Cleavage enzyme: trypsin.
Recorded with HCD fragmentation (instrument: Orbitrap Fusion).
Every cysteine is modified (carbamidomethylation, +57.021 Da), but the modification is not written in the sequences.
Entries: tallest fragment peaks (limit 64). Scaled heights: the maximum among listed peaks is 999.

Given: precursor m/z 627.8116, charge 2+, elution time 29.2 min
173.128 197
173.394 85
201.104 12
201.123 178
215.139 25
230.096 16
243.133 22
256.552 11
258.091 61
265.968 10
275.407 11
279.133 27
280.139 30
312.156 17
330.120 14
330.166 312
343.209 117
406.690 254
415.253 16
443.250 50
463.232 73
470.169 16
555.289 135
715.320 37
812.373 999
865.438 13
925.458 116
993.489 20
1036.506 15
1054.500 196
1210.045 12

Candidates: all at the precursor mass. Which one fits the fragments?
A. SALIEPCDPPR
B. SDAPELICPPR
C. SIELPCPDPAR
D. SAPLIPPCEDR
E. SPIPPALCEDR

The answer is C.

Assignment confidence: high
Assignments: a2 173.13; b2 201.12; IE-28 internal 215.14; PC-28 internal 230.10; IE internal 243.13; PC internal 258.09; b3-18 312.16; b3 330.17; y3 343.21; y7^2+ 406.69; a4 415.25; b4 443.25; y8^2+ 463.23; PCPD internal 470.17; y5 555.29; y6 715.32; y7 812.37; y8 925.46; y9 1054.50